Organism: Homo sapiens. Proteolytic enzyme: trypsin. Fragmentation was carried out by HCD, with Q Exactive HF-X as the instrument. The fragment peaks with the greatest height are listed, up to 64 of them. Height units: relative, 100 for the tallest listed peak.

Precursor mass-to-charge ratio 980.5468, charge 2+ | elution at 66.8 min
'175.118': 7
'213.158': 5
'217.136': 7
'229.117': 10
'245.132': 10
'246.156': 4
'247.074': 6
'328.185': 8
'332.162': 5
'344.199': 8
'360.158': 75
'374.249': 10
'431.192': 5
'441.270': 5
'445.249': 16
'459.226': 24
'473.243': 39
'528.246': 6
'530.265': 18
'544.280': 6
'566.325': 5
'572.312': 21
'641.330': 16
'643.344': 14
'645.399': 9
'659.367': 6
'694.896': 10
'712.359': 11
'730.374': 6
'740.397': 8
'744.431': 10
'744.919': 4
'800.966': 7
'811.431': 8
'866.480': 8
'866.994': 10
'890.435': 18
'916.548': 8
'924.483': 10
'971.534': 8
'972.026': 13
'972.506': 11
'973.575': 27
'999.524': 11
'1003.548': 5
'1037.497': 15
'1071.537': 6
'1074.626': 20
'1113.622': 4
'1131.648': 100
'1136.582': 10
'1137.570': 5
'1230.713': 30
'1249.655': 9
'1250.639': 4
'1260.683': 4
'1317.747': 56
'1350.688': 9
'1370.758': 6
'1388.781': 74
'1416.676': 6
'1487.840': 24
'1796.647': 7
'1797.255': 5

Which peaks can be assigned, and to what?
* 213.158 = internal LV
* 217.136 = internal ML-CO
* 229.117 = b2
* 245.132 = internal ML
* 247.074 = internal DM
* 332.162 = a3
* 344.199 = internal MLV
* 360.158 = b3
* 374.249 = y3
* 445.249 = a4
* 459.226 = internal DMLV
* 473.243 = b4
* 566.325 = y12²⁺
* 572.312 = b5
* 643.344 = b6
* 645.399 = y6
* 659.367 = y14²⁺
* 694.896 = y15²⁺
* 712.359 = b7-H2O
* 730.374 = b7
* 744.431 = y16²⁺
* 800.966 = y17²⁺
* 811.431 = b8-H2O
* 866.480 = y18²⁺
* 916.548 = y9
* 971.534 = parent-H2O²⁺
* 972.026 = parent-NH3²⁺
* 973.575 = y10
* 1074.626 = y11
* 1113.622 = y12-H2O
* 1131.648 = y12
* 1230.713 = y13
* 1317.747 = y14
* 1370.758 = y15-H2O
* 1388.781 = y15
* 1487.840 = y16

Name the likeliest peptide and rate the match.
1) LDMLVASVGTGGTITGIARK [99%]

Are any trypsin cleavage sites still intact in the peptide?
Cleavage did not occur after R19; the total is 1.

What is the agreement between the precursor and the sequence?
Calculated m/z: 980.5484; error: -1.7 ppm.

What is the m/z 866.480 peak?
The annotation at m/z 866.480 is y18²⁺, which stands for the last 18 residues (MLVASVGTGGTITGIARK), charge 2+.

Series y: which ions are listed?
y3, y6, y9, y10, y11, y12, y13, y14, y15, y16, y17 and y18.